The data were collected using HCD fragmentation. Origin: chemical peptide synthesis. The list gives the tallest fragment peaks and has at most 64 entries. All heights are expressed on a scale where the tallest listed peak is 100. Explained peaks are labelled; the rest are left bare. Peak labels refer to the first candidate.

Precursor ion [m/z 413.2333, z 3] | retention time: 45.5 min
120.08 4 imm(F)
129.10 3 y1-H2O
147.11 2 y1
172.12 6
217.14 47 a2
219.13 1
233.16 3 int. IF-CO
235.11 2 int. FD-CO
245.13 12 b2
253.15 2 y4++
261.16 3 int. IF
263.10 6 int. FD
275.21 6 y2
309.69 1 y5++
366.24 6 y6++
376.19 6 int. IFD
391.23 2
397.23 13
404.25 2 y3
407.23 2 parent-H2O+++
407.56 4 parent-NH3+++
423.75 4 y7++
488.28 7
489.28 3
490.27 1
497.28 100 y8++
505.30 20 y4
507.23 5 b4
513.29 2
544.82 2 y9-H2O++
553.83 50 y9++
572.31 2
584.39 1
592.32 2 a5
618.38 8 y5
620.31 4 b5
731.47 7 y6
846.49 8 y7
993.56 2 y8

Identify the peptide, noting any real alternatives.
MIFDLLTEKK
Est. probability: 99%

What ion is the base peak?
That peak, m/z 497.28, is y8++: the last 8 residues (FDLLTEKK), charge 2+.